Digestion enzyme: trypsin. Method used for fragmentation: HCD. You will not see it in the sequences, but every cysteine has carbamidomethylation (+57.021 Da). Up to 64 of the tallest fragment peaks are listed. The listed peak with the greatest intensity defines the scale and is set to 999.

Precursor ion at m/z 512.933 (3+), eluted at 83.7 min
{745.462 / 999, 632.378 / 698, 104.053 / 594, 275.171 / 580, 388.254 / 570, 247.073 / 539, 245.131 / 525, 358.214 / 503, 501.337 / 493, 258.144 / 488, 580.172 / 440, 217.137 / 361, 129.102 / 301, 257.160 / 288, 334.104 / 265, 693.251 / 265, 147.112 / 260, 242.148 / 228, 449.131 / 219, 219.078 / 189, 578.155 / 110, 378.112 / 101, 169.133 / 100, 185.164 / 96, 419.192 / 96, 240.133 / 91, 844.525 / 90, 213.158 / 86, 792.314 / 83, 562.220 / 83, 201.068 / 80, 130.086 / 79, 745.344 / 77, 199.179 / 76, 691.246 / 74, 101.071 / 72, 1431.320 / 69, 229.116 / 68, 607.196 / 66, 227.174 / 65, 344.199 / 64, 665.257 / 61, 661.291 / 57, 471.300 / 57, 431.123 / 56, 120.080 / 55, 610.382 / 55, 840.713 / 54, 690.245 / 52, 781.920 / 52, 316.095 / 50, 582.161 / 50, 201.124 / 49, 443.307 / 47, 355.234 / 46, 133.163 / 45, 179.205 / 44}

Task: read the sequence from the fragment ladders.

The precursor ion at m/z 512.933 carries charge 3+, so its neutral mass is 1535.777 Da.

Reading the y ions from the C-terminus, with water plus a proton (19.018) as the start:
y1 147.112: +128.094 = K
y2 275.171: +128.059 = Q
y3 388.254: +113.083 = L/I
y4 501.337: +113.083 = L/I
y5 632.378: +131.041 = M
y6 745.462: +113.084 = L/I
y7 844.525: +99.063 = V
Final y -> MH+: 692.26 = a gap of unknown composition

Series: b; read from: N-terminus; start: a proton (1.007):
b2 247.073: +246.066 = a gap (could be D + M, in either order)
b3 378.112: +131.039 = M
b5 580.172: +202.060 = a gap (could be A + M, or D + S, in either order)
b6 693.251: +113.079 = L/I

Partial sequence: (246.066 Da)M(202.060 Da)LVLMLLQK. I and L are not distinguished.

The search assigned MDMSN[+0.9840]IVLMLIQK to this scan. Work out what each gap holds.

- MD: calculated 246.067, observed 246.066
- SN[+0.9840]: calculated 202.059, observed 202.060
Whole peptide: calculated 1535.776 Da, measured 1535.777.

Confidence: confident, 99%
Fragment assignments: immonium Q = 101.071 | immonium M = 104.053 | y1-H2O = 129.102 | y1-NH3 = 130.086 | y1 = 147.112 | int IV-CO = 185.164 | int LI-CO = 199.179 | int N[+0.9840]I-CO = 201.124 | int IV = 213.158 | int LM-CO = 217.137 | a2 = 219.078 | int LI = 227.174 | int N[+0.9840]I = 229.116 | int IQ = 242.148 | int LM = 245.131 | b2 = 247.073 | y2-H2O = 257.160 | y2-NH3 = 258.144 | y2 = 275.171 | int DMS-H2O = 316.095 | int DMS = 334.104 | int VLM = 344.199 | int LIQ = 355.234 | int LML = 358.214 | b3 = 378.112 | y3 = 388.254 | int DMSN[+0.9840] = 449.131 | int LMLI = 471.300 | y4 = 501.337 | b5 = 580.172 | y5 = 632.378 | a6 = 665.257 | b6 = 693.251 | y6 = 745.462 | y7 = 844.525